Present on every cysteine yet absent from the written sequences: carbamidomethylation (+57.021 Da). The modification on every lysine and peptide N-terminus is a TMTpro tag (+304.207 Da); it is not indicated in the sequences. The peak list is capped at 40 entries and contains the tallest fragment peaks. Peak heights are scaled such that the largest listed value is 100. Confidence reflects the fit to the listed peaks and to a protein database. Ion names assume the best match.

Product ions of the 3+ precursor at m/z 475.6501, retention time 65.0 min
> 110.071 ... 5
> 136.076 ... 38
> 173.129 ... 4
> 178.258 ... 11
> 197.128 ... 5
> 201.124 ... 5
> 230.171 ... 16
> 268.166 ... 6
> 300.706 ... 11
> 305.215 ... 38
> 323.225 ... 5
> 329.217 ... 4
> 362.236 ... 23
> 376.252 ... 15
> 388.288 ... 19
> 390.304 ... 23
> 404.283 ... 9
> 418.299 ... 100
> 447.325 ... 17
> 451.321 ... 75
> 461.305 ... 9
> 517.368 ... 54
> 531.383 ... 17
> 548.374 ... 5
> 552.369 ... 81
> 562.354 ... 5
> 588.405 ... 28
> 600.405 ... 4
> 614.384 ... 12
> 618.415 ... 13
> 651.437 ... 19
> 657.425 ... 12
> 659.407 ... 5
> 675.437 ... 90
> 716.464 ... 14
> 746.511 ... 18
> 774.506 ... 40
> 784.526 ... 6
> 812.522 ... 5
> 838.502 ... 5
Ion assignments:
  451.321 y1
  552.369 y2
  651.437 y3
  418.299 b1
  531.383 b2
  618.415 b3
  675.437 b4
  774.506 b5
  600.405 b3-H2O
  657.425 b4-H2O
  390.304 a1
  746.511 a5
  173.129 internal LS-CO
  201.124 internal LS
  305.215 whole tag
Top candidate: ILSGVVTK (confident)
Elemental formula: C53[13C]14H119N11[15N]4O17 | Monoisotopic mass: 1423.9259 Da | Bonds covered: 7 of 7 | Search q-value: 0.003 | Order not shown by the fragments: none

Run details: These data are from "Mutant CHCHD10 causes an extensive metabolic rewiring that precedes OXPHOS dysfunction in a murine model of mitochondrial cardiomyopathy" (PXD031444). The sample was sourced from Mus musculus. The sample: material: heart. Protein cleavage by trypsin. Run on Orbitrap Fusion Lumos, fragmented with HCD.